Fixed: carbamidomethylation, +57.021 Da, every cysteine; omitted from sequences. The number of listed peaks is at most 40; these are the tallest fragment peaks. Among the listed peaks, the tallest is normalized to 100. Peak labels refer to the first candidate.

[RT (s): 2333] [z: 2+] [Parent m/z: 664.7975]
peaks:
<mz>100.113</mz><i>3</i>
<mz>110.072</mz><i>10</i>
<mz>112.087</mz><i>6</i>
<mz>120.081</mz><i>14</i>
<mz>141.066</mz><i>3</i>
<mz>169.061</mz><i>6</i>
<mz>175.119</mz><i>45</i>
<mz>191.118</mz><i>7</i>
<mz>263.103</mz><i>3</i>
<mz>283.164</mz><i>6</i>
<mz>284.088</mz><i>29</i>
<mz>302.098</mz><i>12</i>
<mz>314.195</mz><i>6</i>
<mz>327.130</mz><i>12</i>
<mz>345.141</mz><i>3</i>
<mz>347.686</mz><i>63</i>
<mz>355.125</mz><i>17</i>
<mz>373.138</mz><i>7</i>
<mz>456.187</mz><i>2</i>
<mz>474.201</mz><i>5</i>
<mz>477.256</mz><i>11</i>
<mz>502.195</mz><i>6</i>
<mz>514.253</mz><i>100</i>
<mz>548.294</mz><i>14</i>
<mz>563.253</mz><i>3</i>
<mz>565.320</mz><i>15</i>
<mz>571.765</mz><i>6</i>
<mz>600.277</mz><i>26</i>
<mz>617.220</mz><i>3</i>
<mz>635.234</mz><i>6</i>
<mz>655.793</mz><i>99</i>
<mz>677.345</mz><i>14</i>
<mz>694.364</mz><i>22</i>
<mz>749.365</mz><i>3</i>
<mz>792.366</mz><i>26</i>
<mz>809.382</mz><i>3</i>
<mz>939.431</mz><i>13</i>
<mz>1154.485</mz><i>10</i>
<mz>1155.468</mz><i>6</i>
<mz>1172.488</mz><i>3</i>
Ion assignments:
112.09: immonium R-NH3
120.08: immonium F
169.06: b2-H2O
175.12: y1
263.10: internal FD
284.09: b3-H2O
302.10: b3
314.20: y2-NH3
345.14: a4
347.69: y5^2+
355.13: b4-H2O
373.14: b4
477.26: y3-NH3
502.20: b5-H2O
514.25: y8^2+
548.29: y4-NH3
563.25: y9-NH3^2+
565.32: y4
571.77: y9^2+
600.28: y10^2+
617.22: b6-H2O
635.23: b6
655.79: precursor-H2O^2+
677.35: y5-NH3
694.36: y5
792.37: y6-NH3
809.38: y6
939.43: y7-NH3
1154.49: b10
Top candidate: EGDAFDEAYRR (99%)
Mods: none | Formula: C56H81N17O21 | Explained intensity: 91% | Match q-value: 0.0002 | Organism: Helicobacter pylori | Precursor neutral mass: 1327.580 Da

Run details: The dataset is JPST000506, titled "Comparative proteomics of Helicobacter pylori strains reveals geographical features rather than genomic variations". Conditions of this sample: organism: Helicobacter pylori. Proteolysis was carried out with trypsin.